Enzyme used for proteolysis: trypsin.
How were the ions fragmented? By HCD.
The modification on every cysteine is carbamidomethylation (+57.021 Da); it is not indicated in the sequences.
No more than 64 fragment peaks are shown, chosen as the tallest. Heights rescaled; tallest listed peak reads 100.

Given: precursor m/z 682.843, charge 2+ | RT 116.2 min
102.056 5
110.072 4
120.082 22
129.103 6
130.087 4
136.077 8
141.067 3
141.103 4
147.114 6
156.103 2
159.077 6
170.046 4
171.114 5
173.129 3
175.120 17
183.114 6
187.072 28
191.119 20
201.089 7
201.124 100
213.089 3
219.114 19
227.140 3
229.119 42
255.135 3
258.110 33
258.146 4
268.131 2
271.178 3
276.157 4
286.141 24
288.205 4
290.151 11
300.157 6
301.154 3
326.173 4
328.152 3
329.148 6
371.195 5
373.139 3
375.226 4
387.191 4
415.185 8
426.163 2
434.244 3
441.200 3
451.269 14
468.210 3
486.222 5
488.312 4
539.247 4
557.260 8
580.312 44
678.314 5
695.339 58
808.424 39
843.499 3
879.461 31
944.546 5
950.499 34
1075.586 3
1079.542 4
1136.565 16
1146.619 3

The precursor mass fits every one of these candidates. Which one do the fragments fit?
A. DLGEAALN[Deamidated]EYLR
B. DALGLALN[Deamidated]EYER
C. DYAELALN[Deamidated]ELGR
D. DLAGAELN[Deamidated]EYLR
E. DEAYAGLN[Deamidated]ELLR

It is A, DLGEAALN[Deamidated]EYLR. Matches (b and y ions) = 15 for A, 3 for B, 1 for C, 10 for D and 2 for E.

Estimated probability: 0.99
Ion assignments:
- 102.056: imm. E
- 136.077: imm. Y
- 159.077: internal-GE-CO
- 171.114: internal-LG
- 175.120: y1+
- 187.072: internal-GE
- 201.089: internal-EA
- 201.124: a2+
- 229.119: b2+
- 258.110: internal-GEA
- 258.146: a3+
- 268.131: b3-H2O+
- 271.178: y2-NH3+
- 286.141: b3+
- 288.205: y2+
- 300.157: internal-LGE
- 329.148: internal-GEAA
- 371.195: internal-LGEA
- 387.191: a4+
- 415.185: b4+
- 434.244: y3-NH3+
- 451.269: y3+
- 468.210: b5-H2O+
- 486.222: b5+
- 539.247: b6-H2O+
- 557.260: b6+
- 580.312: y4+
- 678.314: y5-NH3+
- 695.339: y5+
- 808.424: y6+
- 879.461: y7+
- 950.499: y8+
- 1079.542: y9+
- 1136.565: y10+